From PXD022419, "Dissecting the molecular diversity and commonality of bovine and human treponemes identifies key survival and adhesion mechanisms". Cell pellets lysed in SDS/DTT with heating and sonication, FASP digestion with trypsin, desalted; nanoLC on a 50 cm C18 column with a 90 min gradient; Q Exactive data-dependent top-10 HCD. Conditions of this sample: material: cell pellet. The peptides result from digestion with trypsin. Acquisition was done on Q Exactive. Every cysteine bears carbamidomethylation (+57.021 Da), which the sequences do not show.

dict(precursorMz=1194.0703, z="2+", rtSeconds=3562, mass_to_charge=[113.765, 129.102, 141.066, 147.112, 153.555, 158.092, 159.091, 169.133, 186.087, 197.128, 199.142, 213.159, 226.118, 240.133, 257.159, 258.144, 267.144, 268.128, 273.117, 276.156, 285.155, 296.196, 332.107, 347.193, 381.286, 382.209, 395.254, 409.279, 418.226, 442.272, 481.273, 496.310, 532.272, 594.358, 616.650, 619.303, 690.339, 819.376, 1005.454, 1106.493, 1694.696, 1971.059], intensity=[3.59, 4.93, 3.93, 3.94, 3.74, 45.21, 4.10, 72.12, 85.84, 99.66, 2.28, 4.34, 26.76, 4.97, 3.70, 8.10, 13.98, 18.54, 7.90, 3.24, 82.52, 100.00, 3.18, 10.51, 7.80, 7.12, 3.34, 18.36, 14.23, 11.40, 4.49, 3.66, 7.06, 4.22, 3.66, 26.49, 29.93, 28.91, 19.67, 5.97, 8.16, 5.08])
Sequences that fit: {"NAVPVVLSEDEQTWEASNAAEK": "secure"}
Modifications: none; Molecular formula: C102H159N27O39; Mass error: -1.2 ppm; Intensity explained: 91%; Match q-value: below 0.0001; Neutral mass: 2386.126 Da; Residues whose order the peaks leave open: N1-A2, V6-L7, S8-Q12
Fragment annotation: y(1)-18 (129.102); y(1) (147.112); a(2) (158.092); immonium W (159.091); int(VP-28) (169.133); b(2) (186.087); int(VP) (197.128); int(VV) (199.142); int(VL) (213.159); a(3) (257.159); y(2)-18 (258.144); b(3)-18 (267.144); b(3)-17 (268.128); int(ASN) (273.117); y(2) (276.156); b(3) (285.155); int(VPV) (296.196); int(SED) (332.107); y(3) (347.193); b(4) (382.209); int(PVVL) (409.279); y(4) (418.226); b(5) (481.273); int(PVVLS) (496.310); y(5) (532.272); y(6) (619.303); y(7) (690.339); y(8) (819.376); y(9) (1005.454); y(10) (1106.493); y(15) (1694.696)